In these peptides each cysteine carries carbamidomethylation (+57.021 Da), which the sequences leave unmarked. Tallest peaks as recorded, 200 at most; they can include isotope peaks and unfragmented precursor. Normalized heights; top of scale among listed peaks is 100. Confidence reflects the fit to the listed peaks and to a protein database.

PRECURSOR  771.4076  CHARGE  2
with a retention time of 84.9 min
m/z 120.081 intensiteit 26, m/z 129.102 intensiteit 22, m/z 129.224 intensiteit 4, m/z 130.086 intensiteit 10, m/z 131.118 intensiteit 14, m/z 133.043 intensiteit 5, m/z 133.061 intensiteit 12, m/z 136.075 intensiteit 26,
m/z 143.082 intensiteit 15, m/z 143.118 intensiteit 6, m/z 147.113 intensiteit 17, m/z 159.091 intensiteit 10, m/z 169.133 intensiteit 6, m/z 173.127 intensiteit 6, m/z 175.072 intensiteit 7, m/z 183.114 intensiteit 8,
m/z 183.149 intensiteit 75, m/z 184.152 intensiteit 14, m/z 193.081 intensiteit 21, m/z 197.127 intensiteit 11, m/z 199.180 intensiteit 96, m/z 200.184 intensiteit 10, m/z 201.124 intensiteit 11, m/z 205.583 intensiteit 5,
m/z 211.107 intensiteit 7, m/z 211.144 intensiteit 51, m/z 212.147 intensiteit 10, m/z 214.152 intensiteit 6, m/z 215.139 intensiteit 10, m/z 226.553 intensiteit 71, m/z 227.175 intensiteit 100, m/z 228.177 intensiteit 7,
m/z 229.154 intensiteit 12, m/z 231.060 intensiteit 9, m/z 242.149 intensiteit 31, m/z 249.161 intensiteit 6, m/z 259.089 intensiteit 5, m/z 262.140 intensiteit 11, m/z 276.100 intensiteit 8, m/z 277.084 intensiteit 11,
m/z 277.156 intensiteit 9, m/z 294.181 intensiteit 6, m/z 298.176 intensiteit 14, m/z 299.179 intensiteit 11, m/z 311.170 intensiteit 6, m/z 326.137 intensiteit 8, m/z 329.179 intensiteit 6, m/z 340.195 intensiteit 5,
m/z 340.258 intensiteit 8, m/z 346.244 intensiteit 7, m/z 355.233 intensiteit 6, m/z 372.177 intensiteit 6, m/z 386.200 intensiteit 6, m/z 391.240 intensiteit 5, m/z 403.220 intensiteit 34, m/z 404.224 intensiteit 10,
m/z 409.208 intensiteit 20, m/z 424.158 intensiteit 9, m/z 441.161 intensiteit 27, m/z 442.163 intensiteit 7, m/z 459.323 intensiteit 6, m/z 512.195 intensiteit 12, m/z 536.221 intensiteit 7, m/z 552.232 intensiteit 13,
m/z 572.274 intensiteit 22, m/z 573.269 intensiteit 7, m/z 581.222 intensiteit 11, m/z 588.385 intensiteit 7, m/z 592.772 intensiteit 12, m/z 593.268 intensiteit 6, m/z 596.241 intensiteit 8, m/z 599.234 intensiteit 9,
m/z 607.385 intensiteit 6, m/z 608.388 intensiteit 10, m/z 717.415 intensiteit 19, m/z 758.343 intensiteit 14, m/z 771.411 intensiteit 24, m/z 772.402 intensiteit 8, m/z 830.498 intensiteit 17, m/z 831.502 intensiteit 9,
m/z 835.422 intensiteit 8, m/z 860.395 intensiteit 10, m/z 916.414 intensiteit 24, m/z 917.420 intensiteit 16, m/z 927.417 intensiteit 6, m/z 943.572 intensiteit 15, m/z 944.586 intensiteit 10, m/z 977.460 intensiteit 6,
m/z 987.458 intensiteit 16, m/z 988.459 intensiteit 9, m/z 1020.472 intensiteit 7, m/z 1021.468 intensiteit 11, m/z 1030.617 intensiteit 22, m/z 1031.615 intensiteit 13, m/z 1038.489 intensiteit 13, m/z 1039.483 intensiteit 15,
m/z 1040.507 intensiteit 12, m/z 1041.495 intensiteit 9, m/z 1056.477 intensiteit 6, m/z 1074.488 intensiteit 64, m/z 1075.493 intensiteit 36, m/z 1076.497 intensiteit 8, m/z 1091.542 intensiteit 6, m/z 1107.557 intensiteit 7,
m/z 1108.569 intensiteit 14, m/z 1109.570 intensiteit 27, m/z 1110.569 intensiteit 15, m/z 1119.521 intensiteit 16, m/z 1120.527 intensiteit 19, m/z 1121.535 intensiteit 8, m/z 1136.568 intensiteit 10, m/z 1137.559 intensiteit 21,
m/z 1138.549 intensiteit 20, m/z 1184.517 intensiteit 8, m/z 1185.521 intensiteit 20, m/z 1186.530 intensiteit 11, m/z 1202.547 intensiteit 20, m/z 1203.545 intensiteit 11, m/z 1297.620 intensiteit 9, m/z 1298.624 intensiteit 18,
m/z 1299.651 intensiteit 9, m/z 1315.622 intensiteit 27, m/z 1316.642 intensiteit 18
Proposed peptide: ILLQSAGTWYFDK
Confidence in the match: high
Modified residues: none
Formula: C74H108N16O20
Calculated monoisotopic mass: 1540.7926 Da
Precursor mass error: +5.2 ppm
Explained intensity: 38%
Backbone bonds with an ion: 10 of 12
Peaks accounted for: 147.113 [y1]; 262.140 [y2]; 409.208 [y3]; 572.274 [y4]; 758.343 [y5]; 916.414 [y7]; 987.458 [y8]; 1074.488 [y9]; 1202.547 [y10]; 1315.622 [y11]; 227.175 [b2]; 340.258 [b3]; 129.102 [y1-18]; 130.086 [y1-17]; 1056.477 [y9-18]; 1185.521 [y10-17]; 592.772 [y10-18^2]; 1297.620 [y11-18]; 199.180 [a2]; 311.170 [int LQS-18]; 329.179 [int LQS]; 355.233 [int LLQ]; 120.081 [imm. F]; 136.075 [imm. Y]; 159.091 [imm. W]; 200.184 [a2 M+1]; 228.177 [b2 M+1]; 917.420 [y7 M+1]; 988.459 [y8 M+1]; 1075.493 [y9 M+1]; 1076.497 [y9 M+2]; 1186.530 [y10-17 M+1]; 1203.545 [y10 M+1]

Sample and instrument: The sample originates from Fervidobacterium changbaicum. Bead-beating protein extraction, short SDS-PAGE migration, single band excision, cysteine alkylation, trypsin digestion; Exploris 480 data-dependent acquisition, label-free spectral counting. Sample details: strain: CBS-1; genome: CP026721. Digestion protease: trypsin. For these measurements the instrument was Orbitrap Exploris 480.